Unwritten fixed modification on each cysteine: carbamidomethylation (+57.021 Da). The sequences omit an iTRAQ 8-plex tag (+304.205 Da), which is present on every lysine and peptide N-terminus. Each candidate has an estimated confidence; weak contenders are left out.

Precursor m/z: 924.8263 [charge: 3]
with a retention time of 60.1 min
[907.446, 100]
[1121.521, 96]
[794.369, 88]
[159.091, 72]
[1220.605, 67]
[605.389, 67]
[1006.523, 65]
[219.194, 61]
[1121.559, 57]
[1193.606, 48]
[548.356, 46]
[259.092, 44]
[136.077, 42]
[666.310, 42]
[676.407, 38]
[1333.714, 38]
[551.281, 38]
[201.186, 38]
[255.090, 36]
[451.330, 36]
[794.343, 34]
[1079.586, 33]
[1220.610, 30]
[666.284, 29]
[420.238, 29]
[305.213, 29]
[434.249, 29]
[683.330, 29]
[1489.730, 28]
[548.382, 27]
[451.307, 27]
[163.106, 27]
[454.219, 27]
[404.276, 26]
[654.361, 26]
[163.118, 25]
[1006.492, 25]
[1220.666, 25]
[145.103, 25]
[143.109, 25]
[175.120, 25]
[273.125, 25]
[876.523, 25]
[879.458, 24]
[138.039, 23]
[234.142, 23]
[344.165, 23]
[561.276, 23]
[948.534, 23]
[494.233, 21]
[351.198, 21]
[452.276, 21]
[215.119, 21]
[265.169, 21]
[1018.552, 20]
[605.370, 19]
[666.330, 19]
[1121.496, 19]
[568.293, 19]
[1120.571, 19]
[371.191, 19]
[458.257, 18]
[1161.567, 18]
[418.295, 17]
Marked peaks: 605.389 [y3], 948.534 [y7], 1079.586 [y8], 420.238 [b1], 551.281 [b2], 666.310 [b3], 794.369 [b4], 907.446 [b5], 1006.523 [b6], 1121.559 [b7], 1220.610 [b8], 1333.714 [b9], 1489.730 [b11-H2O], 879.458 [a5], 159.091 [immonium W], 305.213 [whole tag]
Shortlist: {"DMDQLVDVISSWMASNAGPK": 0.99}
Chemical formula: C106[13C]14H194N30[15N]2O38S2
Residues whose order the peaks leave open: S10-W12, A14-A17, G18-K20

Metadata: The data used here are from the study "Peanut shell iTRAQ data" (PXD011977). The sample derives from Arachis hypogaea. Sample conditions: run type: fraction series; material: shell; extract: high-pH reversed-phase peptide fraction; itraq channels: mixed treatment conditions. Peptides were generated by digestion with trypsin. MS used: TripleTOF 5600.